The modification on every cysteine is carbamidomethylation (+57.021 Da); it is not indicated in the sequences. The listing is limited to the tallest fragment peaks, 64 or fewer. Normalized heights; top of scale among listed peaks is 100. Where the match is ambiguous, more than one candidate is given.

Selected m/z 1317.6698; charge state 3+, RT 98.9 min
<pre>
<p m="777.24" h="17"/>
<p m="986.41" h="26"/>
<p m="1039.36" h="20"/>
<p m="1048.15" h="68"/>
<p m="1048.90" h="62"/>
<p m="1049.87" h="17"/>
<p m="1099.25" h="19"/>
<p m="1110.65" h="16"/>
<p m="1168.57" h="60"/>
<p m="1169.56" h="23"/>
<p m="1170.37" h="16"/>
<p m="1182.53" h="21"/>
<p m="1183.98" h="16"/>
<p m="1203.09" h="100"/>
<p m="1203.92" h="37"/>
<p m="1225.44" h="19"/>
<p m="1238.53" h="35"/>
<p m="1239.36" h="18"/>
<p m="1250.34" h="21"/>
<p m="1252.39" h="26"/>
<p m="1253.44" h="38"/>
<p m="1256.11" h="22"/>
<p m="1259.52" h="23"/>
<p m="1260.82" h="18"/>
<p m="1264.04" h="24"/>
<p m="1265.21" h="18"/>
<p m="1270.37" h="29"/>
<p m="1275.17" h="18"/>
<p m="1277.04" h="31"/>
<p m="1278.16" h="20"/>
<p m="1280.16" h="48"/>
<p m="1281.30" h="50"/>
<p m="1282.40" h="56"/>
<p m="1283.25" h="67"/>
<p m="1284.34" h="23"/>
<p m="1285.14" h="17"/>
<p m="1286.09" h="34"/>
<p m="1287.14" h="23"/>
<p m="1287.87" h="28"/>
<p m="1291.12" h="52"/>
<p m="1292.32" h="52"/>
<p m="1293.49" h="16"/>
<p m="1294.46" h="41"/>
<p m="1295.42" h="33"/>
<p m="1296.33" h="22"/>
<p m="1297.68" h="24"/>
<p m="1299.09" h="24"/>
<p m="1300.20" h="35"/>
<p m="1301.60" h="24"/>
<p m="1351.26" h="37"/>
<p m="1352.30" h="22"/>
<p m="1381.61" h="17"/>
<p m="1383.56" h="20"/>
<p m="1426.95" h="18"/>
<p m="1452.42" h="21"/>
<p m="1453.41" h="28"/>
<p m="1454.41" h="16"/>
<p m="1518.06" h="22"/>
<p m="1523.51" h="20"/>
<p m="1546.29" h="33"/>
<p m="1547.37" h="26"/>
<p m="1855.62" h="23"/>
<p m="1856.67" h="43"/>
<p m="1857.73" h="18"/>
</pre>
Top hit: YIAVGNEVAMDSPQAPLVGPAMQNVLN(+0.98)ALNAANLGGEIK
Reliability: weak
Other contenders: YIAVGNEVAMDSPQAPLVGPAMQN(+0.98)VLNALNAANLGGEIK - very weak
These differ only in where the modification sits.
Neutral mass: 3949.988 Da
Assignments (best match): 986.41: y(10) | 1203.09: y(24)^2+ | 1238.53: y(25)^2+ | 1351.26: y(27)^2+ | 1452.42: y(29)^2+ | 1518.06: y(30)^2+ | 1277.04: b(25)^2+ | 1426.95: b(28)^2+

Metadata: Protease used: trypsin. Fragmentation: CID. Fragment tolerance: 0.5 m/z.